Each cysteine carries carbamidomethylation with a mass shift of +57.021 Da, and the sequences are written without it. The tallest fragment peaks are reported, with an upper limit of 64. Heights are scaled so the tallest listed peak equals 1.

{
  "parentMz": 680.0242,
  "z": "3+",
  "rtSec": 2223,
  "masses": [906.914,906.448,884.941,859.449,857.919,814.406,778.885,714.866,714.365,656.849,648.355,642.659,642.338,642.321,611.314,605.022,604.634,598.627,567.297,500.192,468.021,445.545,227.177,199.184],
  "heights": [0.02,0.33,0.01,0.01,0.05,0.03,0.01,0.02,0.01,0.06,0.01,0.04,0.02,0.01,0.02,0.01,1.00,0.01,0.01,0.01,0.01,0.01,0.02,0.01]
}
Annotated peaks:
227.177,b2+
604.634,y16+++
656.849,y11++
714.365,y12++
714.866,y12++ M+1
778.885,y13++
814.406,y14++
857.919,y15++
906.448,y16++
Hits:
1) IIPSAEDPSQDIVERNVR: 0.90
Formula: C86H144N26O31 | Precursor mass error: +0.8 ppm | Explained intensity: 87% | Backbone bonds with an ion: 6 of 17 | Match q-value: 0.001 | From protein: Joining chain of multimeric IgA and IgM (JCHAIN, A0AAA9SFD8) | Protein positions: 101-118 | Precursor neutral mass: 2037.051 Da

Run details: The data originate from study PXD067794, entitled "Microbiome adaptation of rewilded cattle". The sample analysed here came from Bos taurus. Conditions of this sample: material: feces; setting: rewilded free-ranging herd, forest and coastal foraging; extract: microbial cell protein, in-gel tryptic digest. Protein digestion was performed with trypsin. Instrument = timsTOF Pro.